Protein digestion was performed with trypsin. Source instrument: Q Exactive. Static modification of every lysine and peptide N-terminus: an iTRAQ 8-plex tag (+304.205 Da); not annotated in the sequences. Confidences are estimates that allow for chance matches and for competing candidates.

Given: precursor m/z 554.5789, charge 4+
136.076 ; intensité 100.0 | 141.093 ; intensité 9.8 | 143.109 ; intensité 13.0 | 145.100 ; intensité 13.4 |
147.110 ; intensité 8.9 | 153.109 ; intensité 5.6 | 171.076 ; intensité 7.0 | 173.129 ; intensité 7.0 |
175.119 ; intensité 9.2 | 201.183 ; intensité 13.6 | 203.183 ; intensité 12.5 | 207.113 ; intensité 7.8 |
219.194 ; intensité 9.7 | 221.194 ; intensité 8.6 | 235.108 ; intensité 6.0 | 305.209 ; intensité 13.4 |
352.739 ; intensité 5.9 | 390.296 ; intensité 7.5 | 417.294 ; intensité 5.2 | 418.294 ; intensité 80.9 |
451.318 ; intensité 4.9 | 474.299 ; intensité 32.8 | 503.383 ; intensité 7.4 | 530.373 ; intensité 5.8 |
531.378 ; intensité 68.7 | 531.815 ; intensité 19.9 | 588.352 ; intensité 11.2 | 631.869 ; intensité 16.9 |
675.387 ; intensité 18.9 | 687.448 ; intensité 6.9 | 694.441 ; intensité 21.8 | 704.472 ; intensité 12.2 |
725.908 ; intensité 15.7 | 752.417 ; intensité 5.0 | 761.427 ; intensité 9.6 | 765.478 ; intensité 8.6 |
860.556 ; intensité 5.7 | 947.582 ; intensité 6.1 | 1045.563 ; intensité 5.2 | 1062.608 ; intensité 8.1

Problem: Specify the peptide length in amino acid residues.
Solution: Residues: 15.

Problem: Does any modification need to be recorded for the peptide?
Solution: None to report.

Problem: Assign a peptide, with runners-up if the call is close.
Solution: LIYATSSLDSGVPKR, 99%

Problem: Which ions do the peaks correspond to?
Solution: 175.119 -> y1, 704.472 -> y3, 352.739 -> y3++, 860.556 -> y5, 947.582 -> y6, 474.299 -> y6++, 1062.608 -> y7, 531.815 -> y7++, 588.352 -> y8++, 631.869 -> y9++, 675.387 -> y10++, 725.908 -> y11++, 761.427 -> y12++, 418.294 -> b1, 531.378 -> b2, 694.441 -> b3, 765.478 -> b4, 687.448 -> y3-NH3, 752.417 -> y12-H2O++, 390.296 -> a1, 503.383 -> a2, 207.113 -> internal-YA-CO, 235.108 -> internal-YA, 136.076 -> imm(Y), 305.209 -> tag ion